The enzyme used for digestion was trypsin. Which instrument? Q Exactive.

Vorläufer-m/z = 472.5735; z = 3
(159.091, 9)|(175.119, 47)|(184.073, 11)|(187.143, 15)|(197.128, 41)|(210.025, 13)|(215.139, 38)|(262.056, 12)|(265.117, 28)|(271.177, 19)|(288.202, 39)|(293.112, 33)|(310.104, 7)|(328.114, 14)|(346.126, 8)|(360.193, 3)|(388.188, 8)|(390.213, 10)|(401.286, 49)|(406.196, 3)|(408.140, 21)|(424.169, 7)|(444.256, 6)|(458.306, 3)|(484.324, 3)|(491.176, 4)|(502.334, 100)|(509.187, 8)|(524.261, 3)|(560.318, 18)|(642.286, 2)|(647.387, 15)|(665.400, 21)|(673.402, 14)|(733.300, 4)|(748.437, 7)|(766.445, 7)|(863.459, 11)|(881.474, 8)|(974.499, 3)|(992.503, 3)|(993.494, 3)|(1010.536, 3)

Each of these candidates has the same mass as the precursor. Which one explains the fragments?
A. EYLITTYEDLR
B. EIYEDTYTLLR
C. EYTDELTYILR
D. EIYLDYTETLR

EIYEDTYTLLR, labeled B. Count the b and y ions that match: 4 for A, 8 for B, 6 for C and 3 for D.

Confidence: 99%
Fragment matches: 502.334: y4 | 401.286: y3 | 175.119: y1 | 288.202: y2 | 215.139: a2 | 293.112: YE internal | 265.117: TY internal | 665.400: y5 | 408.140: YED internal | 271.177: y2-NH3 | 647.387: y5-H2O | 328.114: EDT-H2O internal | 863.459: y7-H2O | 881.474: y7 | 388.188: b3-H2O | 346.126: EDT internal | 509.187: YEDT internal | 748.437: y6-H2O | 766.445: y6 | 733.300: b6-H2O | 484.324: y4-H2O | 993.494: y8-NH3 | 406.196: b3 | 992.503: y8-H2O